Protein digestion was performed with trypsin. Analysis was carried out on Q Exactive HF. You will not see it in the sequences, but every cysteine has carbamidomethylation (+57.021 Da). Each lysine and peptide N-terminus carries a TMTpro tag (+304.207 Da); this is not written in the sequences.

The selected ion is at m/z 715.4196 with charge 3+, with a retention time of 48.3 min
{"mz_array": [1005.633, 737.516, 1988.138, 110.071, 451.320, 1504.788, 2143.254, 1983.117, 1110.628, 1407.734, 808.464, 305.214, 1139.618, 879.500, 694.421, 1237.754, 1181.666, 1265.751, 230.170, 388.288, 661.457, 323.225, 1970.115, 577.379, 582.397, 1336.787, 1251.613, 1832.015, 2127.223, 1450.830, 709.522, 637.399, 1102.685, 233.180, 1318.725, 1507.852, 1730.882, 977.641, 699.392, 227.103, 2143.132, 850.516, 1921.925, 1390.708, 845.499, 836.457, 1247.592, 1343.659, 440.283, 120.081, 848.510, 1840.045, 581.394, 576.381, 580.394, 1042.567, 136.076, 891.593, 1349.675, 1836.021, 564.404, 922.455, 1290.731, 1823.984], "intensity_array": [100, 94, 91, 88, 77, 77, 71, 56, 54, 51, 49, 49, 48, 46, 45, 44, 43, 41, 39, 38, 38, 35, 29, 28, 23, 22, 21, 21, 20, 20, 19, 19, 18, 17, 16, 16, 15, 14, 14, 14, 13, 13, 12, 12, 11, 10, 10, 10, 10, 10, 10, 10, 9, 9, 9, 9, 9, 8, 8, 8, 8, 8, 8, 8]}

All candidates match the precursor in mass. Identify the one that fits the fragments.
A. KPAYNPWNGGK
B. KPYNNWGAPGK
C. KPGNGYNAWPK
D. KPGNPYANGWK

Answer: D, KPGNPYANGWK.

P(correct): 0.99
Matched peaks: immonium Y 136.076, cleaved tag 305.214, y1 451.320, y2 637.399, y3 694.421, a1 709.522, b1 737.516, y4 808.464, y5 879.500, b3 891.593, a4 977.641, b4 1005.633, y6 1042.567, b5 1102.685, y7 1139.618, a6 1237.754, b6 1265.751, b7 1336.787, y10-NH3 1390.708, y10 1407.734, b8 1450.830, b9 1507.852